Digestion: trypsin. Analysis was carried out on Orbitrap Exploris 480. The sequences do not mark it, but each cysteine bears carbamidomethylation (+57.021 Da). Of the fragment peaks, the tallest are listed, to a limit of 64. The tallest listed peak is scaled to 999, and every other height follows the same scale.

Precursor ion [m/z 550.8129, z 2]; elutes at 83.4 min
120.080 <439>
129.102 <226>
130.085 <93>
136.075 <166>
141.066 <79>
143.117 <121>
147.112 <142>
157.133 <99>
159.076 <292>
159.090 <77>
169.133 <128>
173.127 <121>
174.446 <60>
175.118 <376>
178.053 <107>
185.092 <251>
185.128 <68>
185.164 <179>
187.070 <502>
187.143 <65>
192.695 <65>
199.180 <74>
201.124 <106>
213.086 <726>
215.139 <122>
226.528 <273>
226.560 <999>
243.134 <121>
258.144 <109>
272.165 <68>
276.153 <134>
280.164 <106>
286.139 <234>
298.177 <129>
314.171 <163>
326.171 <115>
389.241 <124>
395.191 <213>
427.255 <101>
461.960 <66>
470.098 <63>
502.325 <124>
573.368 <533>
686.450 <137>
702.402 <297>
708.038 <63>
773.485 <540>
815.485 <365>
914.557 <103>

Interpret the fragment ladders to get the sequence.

A neutral mass of 1099.611 Da follows from the precursor at m/z 550.8129 with charge 2+.

Stepping through the y ions from the C-terminus, beginning from water plus a proton (19.018):
y1 147.112: +128.094 = K
y2 276.153: +129.041 = E
y3 389.241: +113.088 = L/I
y4 502.325: +113.084 = L/I
y5 573.368: +71.043 = A
y6 702.402: +129.034 = E
y7 815.485: +113.083 = L/I
y8 914.557: +99.072 = V
Subtracting the last y ion from MH+: 186.06 = tentatively W, or A + D, or E + G, order unknown

b ions in order from the N-terminus, measured from a proton (1.007):
b? 187.070: +186.063 = tentatively W, or A + D, or E + G, order unknown
b? 286.139: +99.069 = V

Reading, N- to C-terminus: [186.063 Da]VLEALLEK (unresolved stretches are given as masses). I and L are not distinguished.

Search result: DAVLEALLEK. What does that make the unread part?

186.063 = DA (calculated 186.064)
Whole peptide: calculated 1099.612 Da, measured 1099.611.

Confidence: almost certain
Assignments:
147.112: y1
276.153: y2
389.241: y3
502.325: y4
573.368: y5
702.402: y6
815.485: y7
914.557: y8
187.070: b2
286.139: b3
129.102: y1-H2O
130.085: y1-NH3
159.076: a2
258.144: a3
314.171: internal-LEA
427.255: internal-LEAL